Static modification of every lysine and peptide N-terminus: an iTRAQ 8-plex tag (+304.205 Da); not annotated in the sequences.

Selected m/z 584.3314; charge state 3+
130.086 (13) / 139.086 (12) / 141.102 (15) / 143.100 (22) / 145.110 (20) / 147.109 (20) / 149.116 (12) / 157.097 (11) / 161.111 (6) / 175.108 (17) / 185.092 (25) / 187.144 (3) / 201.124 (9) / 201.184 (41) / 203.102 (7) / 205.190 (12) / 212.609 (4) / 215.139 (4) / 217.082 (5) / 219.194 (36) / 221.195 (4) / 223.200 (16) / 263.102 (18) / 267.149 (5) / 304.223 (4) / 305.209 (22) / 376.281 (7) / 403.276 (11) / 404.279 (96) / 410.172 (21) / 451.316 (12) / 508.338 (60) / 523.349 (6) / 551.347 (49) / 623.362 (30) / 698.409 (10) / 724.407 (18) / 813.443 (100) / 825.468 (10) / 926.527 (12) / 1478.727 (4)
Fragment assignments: y1 +K 451.316; y2 +G 508.338; y3 +D 623.362; y4 +T 724.407; y5 +T 825.468; b1 +V 404.279; b2 +F 551.347; b3 +F 698.409; b4 +D 813.443; b5 +I 926.527; a1 376.281; a2 523.349; internal TT-CO 175.108; internal TT-H2O 185.092; internal IT-CO 187.144; internal TT 203.102; internal IT 215.139; internal TD 217.082; internal FD 263.102; internal FFD 410.172; tag ion 305.209
Sequence: VFFDITTDGK - almost certain, 99%
Elemental formula: C67[13C]14H127N17[15N]2O23 | Monoisotopic mass: 1749.9763 Da | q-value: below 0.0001 | Protein match: Peptidyl-prolyl cis-trans isomerase (A0A3Q1FRH5) | Residues: 6-15 | Taxon: Acanthochromis polyacanthus | Measured neutral mass: 1749.972 Da | Order taken from the database: none

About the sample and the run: Source species: Acanthochromis polyacanthus. Conditions of this sample: material: whole brain; time: juvenile, 5 weeks old; extract: protein, tryptic peptides, SCX fractionated; mixed channels: control and elevated CO2 (short-term, long-term, inter-generational) for sensitive and tolerant parental phenotypes. The peptides come from proteins digested with trypsin. MS used: Q Exactive HF.